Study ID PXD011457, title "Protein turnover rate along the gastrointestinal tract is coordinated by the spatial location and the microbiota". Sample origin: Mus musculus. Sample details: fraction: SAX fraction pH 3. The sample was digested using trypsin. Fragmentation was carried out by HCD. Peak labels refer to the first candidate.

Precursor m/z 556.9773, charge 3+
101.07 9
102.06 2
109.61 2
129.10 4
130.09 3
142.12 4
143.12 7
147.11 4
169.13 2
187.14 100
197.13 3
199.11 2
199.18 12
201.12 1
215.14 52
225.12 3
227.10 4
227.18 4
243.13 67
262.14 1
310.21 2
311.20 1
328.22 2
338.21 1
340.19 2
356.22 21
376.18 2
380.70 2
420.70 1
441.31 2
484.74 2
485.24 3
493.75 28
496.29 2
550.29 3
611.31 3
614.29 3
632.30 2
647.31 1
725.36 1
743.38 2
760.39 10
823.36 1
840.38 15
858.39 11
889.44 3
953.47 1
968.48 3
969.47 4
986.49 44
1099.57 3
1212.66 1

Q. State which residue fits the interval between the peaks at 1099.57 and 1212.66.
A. Gap: 113.09 | Match: leucine or isoleucine (L/I) | Residue mass: 113.08

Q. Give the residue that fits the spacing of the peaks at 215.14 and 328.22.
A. The spacing of 113.08 matches leucine or isoleucine (L/I), whose residue mass is 113.08.

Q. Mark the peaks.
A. y1 +K at 147.11, y2 +D at 262.14, y3 +N at 376.18, y5 +RD at 647.31, y6 +L at 760.39, y6++ at 380.70, y7 +E at 889.44, y8 +P at 986.49, y8++ at 493.75, y9 +I at 1099.57, y9++ at 550.29, y10 +L at 1212.66, b2 +TL at 215.14, b3 +L at 328.22, y1-H2O at 129.10, y1-NH3 at 130.09, y8-H2O at 968.48, y8-NH3 at 969.47, y8-H2O++ at 484.74, y8-NH3++ at 485.24, b2-H2O at 197.13, b3-H2O at 310.21, a2 at 187.14, internal PE-CO at 199.11, internal LL-CO at 199.18, internal LE-H2O at 225.12, internal PE at 227.10, internal LL at 227.18, internal LE at 243.13, internal LLE-H2O at 338.21, internal IPE at 340.19, internal LLE at 356.22, internal PELR at 496.29, internal PELRD at 611.31, internal PELRDN at 725.36, immonium E at 102.06

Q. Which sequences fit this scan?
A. TLLELIPELRDNDK
ID confidence: confident

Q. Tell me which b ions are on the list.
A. b2 and b3.

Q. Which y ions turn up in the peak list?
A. y1, y2, y3, y5, y6, y7, y8, y9 and y10.